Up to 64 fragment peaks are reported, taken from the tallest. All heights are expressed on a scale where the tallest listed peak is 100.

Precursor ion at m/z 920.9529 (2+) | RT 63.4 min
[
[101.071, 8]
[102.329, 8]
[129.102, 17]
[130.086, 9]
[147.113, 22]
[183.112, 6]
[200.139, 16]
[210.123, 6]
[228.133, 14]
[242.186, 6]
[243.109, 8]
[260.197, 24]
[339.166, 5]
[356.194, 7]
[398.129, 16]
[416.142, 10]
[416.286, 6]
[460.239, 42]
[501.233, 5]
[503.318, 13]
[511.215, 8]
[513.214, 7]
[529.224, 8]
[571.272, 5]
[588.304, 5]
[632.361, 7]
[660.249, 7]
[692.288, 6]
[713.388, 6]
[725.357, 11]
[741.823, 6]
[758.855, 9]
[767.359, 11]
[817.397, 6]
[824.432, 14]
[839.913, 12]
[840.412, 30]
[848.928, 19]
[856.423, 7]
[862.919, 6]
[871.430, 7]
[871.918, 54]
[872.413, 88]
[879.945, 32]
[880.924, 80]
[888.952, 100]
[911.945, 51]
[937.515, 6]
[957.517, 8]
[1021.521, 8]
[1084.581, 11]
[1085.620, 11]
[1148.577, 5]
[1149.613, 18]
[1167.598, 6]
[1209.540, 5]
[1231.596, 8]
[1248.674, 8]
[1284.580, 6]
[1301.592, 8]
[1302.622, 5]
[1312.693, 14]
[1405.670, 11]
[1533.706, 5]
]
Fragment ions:
mz,ion
129.102,y1-18
130.086,y1-17
147.113,y1
242.186,y2-18
260.197,y2
398.129,b4-18
416.142,b4
416.286,y4
501.233,a5
503.318,y5
511.215,b5-18
529.224,b5
632.361,y6
692.288,b6
713.388,y12^2
741.823,b13^2
824.432,y15-64^2
856.423,y15^2
888.952,prec-64^2
911.945,prec-18^2
957.517,y9-64
1021.521,y9
1085.620,y10-64
1149.613,y10
1209.540,b10
1248.674,y11-64
Leading candidate: EGNDLYKEM[+15.9949]IESGVIK [0.99]
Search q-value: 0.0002; From protein: ATP synthase subunit beta (AXG93_1502s1050, A0A176WFE7); Taxon: Marchantia polymorpha; Neutral mass: 1839.891 Da

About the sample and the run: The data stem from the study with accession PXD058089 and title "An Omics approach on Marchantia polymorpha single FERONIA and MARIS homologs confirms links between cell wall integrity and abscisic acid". Taxon: Marchantia polymorpha. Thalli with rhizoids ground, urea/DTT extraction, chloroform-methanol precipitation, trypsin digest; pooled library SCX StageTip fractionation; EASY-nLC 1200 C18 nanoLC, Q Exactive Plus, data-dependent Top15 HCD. Experimental condition: run type: fraction series; material: thallus with rhizoids; pooled conditions: Tak-1, Tak-2, Mpfer-1, Mpmri-1; extract: strong cation exchange fractionation; fraction: SCX fraction 5. Proteolysis was carried out with trypsin. Instrument: Q Exactive Plus (fragmentation by HCD).